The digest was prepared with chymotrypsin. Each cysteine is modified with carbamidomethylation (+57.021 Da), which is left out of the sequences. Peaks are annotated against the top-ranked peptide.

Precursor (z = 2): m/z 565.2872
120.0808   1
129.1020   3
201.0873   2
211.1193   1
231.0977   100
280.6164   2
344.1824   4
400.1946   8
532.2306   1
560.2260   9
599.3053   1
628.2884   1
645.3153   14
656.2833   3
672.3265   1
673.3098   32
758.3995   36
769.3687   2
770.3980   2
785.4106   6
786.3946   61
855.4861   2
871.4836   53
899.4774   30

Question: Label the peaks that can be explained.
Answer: 211.1193 [b2-NH3], 231.0977 [y2], 280.6164 [b5²⁺], 344.1824 [y3], 400.1946 [b4], 532.2306 [a5], 560.2260 [b5], 645.3153 [a6], 656.2833 [b6-NH3], 673.3098 [b6], 758.3995 [a7], 769.3687 [b7-NH3], 786.3946 [b7], 871.4836 [a8], 899.4774 [b8]

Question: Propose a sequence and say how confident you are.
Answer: ARGDCLIIPD
Probability correct: 99%